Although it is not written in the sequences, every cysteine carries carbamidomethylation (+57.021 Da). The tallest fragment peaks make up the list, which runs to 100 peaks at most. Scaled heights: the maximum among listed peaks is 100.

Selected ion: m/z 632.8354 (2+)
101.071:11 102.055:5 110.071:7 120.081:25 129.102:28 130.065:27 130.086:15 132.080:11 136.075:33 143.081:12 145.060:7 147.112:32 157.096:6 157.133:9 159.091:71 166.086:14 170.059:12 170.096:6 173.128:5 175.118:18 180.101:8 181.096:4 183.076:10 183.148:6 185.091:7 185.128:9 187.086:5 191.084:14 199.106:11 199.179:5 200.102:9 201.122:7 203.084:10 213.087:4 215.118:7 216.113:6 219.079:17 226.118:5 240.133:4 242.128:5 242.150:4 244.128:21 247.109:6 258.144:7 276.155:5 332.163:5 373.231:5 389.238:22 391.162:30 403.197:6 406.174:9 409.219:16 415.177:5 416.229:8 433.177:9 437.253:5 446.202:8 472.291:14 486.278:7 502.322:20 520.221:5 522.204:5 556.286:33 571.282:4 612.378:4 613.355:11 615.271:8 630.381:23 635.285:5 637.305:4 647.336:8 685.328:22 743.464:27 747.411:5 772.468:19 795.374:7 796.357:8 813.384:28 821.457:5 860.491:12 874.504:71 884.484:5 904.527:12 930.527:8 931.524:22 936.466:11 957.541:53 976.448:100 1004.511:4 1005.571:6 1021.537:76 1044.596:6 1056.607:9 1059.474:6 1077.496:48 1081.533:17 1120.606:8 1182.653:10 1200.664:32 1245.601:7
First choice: SGVM[Oxidation]MLQLLEK
Confidence: 99%
Modified residues: oxidation on M4
Molecular formula: C54H97N13O17S2
Calculated mass: 1263.6567 Da
Bonds covered: 9 of 10
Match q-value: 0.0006
Protein match: Ethylmalonyl-CoA decarboxylase (ECHDC1, Q9NTX5)
Protein positions: 79-89
Species: Homo sapiens
Residues whose order the peaks leave open: S1-G2
Peak assignments: 101.071 = Q immonium | 102.055 = E immonium | 129.102 = y1-H2O | 130.086 = y1-NH3 | 145.060 = b2 | 147.112 = y1 | 226.118 = b3-H2O | 244.128 = b3 | 258.144 = y2-H2O | 276.155 = y2 | 389.238 = y3 | 391.162 = b4 | 502.322 = y4 | 520.221 = int. M[Oxidation]MLQ | 522.204 = b5 | 613.355 = y5-NH3 | 630.381 = y5 | 635.285 = b6 | 743.464 = y6 | 874.504 = y7 | 957.541 = y8-CH4SO | 1004.511 = y8-NH3 | 1021.537 = y8 | 1056.607 = y9-CH4SO | 1120.606 = y9

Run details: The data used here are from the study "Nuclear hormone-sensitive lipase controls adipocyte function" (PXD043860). Material from Homo sapiens was analysed. The sample was digested using trypsin. Analysis was carried out on Q Exactive. Where isotope peaks gave a fragment's charge, it was converted to its singly charged m/z.